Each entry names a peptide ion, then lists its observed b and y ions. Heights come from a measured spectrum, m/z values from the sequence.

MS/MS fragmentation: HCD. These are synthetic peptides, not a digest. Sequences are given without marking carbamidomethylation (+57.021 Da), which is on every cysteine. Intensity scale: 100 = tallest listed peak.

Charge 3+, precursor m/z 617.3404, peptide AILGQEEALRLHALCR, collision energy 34
175.119 16 y1+
185.128 25 b2+
463.261 1 y7++
519.271 4 y4+
555.322 9 y9++
619.843 15 y10++
656.330 4 y5+
684.364 22 y11++
741.378 2 b7+
748.394 11 y12++
769.414 4 y6+
776.904 100 y13++
833.446 97 y14++

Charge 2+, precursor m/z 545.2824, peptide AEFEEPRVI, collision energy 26
132.102 4 y1+
201.087 71 b2+
231.170 1 y2+
242.666 1 y4++
307.187 1 y5++
348.155 14 b3+
371.708 1 y6++
387.271 2 y3+
430.201 1 b7++
445.243 51 y7++
477.198 9 b4+
479.735 2 b8++
484.324 93 y4+
509.764 2 y8++
606.241 5 b5+
613.367 60 y5+
742.409 63 y6+
859.394 2 b7+
889.478 100 y7+
958.463 2 b8+
1018.520 2 y8+

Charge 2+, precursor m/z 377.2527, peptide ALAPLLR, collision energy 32
175.119 27 y1+
185.128 71 b2+
249.674 50 y4++
256.166 4 b3+
285.192 1 y5++
288.203 15 y2+
401.287 26 y3+
498.340 100 y4+
569.377 86 y5+
682.461 4 y6+

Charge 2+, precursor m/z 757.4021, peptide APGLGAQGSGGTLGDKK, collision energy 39
147.113 19 y1+
169.097 34 b2+
226.119 100 b3+
275.208 57 y2+
339.203 10 b4+
390.235 9 y3+
396.224 26 b5+
447.256 32 y4+
467.261 7 b6+
524.275 10 y11++
560.340 22 y5+
595.320 6 b7+
644.846 1 y14++
652.341 2 b8+
661.388 10 y6+
673.357 2 y15++
718.409 10 y7+
721.884 11 y16++
739.373 3 b9+
775.431 18 y8+
853.416 2 b11+
862.463 16 y9+
919.484 51 y10+
954.464 3 b12+
1047.543 12 y11+
1118.580 10 y12+
1175.601 36 y13+
1288.686 4 y14+
1345.707 12 y15+

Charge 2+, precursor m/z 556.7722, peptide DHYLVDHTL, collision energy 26
132.102 2 y1+
233.150 17 y2+
253.093 100 b2+
370.208 9 y3+
416.156 40 b3+
440.701 34 b7++
485.235 10 y4+
491.225 50 b8++
499.259 16 y8++
529.241 13 b4+
584.304 13 y5+
628.309 14 b5+
697.388 24 y6+
743.336 15 b6+
860.451 43 y7+
880.395 7 b7+

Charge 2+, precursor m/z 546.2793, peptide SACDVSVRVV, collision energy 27
118.086 6 y1+
159.076 18 b2+
217.155 5 y2+
319.107 16 b3+
373.256 21 y3+
434.134 26 b4+
438.206 12 b8++
467.245 67 y8++
472.324 19 y4+
502.763 3 y9++
533.202 9 b5+
559.356 100 y5+
620.234 3 b6+
658.425 47 y6+
773.452 81 y7+
933.482 50 y8+

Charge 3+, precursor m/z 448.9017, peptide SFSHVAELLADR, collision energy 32
175.119 42 y1+
235.108 3 b2+
237.637 4 y4++
279.637 1 b5++
290.146 13 y2+
294.179 3 y5++
315.156 1 b6++
361.183 100 y3+
379.677 2 b7++
459.199 19 b4+
474.267 78 y4+
512.283 4 y9++
555.799 4 y10++
558.267 23 b5+
587.351 20 y5+
629.304 23 b6+
716.394 8 y6+
758.347 48 b7+
787.431 21 y7+
871.431 18 b8+
886.499 16 y8+

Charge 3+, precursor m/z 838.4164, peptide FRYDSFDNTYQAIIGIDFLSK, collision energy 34
147.113 15 y1+
234.145 30 y2+
304.177 9 b2+
347.229 19 y3+
466.201 4 b7++
494.297 39 y4+
523.222 4 b8++
573.746 28 b9++
582.267 24 b4+
609.324 28 y5+
655.278 6 b10++
669.299 18 b5+
722.408 14 y6+
754.826 23 b12++
779.430 100 y7+
816.367 12 b6+
892.514 82 y8+
931.394 49 b7+
1005.598 30 y9+
1045.437 36 b8+
1076.635 29 y10+
1146.485 51 b9+
1204.694 12 y11+
1309.548 21 b10+
1437.607 7 b11+
1508.644 17 b12+

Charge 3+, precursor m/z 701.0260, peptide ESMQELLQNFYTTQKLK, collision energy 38
147.113 39 y1+
217.082 37 b2+
260.197 38 y2+
388.292 38 y3+
476.181 6 b4+
571.814 4 y9++
617.398 57 y5+
692.385 15 y11++
718.308 11 b6+
718.446 85 y6+
881.509 100 y7+
1028.578 56 y8+
1142.620 64 y9+
1270.679 20 y10+
1383.763 17 y11+

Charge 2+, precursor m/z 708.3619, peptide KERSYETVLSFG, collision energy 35
223.108 100 y2+
310.140 19 y3+
397.196 7 b6++
414.246 8 b3+
447.719 54 b7++
497.254 63 b8++
553.796 16 b9++
597.312 18 b10++
644.314 14 y11++
793.384 21 b6+
894.432 31 b7+
993.500 62 b8+
1106.584 27 b9+
1193.616 14 b10+

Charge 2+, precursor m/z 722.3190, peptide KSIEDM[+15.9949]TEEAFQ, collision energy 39
147.076 100 y1+
216.134 2 b2+
294.145 32 y2+
329.218 4 b3+
360.665 1 b6++
365.182 1 y3+
458.261 5 b4+
475.710 1 b8++
573.288 8 b5+
720.323 4 b6+
821.371 4 b7+
950.414 4 b8+
1079.456 4 b9+
1150.493 3 b10+